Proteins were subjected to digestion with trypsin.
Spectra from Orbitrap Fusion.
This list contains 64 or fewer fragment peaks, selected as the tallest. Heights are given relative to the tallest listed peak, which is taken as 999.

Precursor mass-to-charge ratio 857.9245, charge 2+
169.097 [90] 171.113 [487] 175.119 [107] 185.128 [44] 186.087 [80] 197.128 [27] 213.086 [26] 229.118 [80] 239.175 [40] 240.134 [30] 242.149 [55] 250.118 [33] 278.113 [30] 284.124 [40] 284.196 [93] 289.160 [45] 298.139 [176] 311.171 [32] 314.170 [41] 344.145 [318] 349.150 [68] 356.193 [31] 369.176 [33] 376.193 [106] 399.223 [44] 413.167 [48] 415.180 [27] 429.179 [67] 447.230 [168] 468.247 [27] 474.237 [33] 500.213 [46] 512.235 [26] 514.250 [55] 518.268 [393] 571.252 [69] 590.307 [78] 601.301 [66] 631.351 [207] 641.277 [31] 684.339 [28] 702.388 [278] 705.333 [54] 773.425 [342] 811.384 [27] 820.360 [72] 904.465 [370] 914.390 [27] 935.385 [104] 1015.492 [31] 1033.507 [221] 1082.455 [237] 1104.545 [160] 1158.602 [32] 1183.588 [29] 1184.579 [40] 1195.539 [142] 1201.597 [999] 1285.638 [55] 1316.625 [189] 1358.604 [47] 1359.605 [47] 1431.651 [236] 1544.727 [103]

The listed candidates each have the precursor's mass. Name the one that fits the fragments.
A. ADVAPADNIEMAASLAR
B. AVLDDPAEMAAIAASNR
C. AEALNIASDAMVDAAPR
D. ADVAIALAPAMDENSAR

B, that is, AVLDDPAEMAAIAASNR.

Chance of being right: 0.99
What each peak is:
- 175.119: y1
- 289.160: y2
- 376.193: y3
- 447.230: y4
- 518.268: y5
- 631.351: y6
- 702.388: y7
- 773.425: y8
- 904.465: y9
- 1033.507: y10
- 1104.545: y11
- 1201.597: y12
- 601.301: y12 2+
- 1316.625: y13
- 1431.651: y14
- 1544.727: y15
- 171.113: b2
- 284.196: b3
- 399.223: b4
- 514.250: b5
- 811.384: b8
- 1015.492: y10-H2O
- 1183.588: y12-H2O
- 1184.579: y12-NH3
- 169.097: int(PA)
- 185.128: int(AI)
- 213.086: int(DP)
- 229.118: int(LD)
- 284.124: int(DPA)
- 298.139: int(PAE)
- 344.145: int(LDD)
- 413.167: int(DPAE)
- 429.179: int(PAEM)
- 500.213: int(PAEMA)
- 571.252: int(PAEMAA)
Probably mixed in: AVANYLFDDDNAMVR (2+), giving b3 242.149, b4 356.193, y5 590.307, y6 705.333, y7 820.360, y8 935.385, y9 1082.455, y10 1195.539, y11 1358.604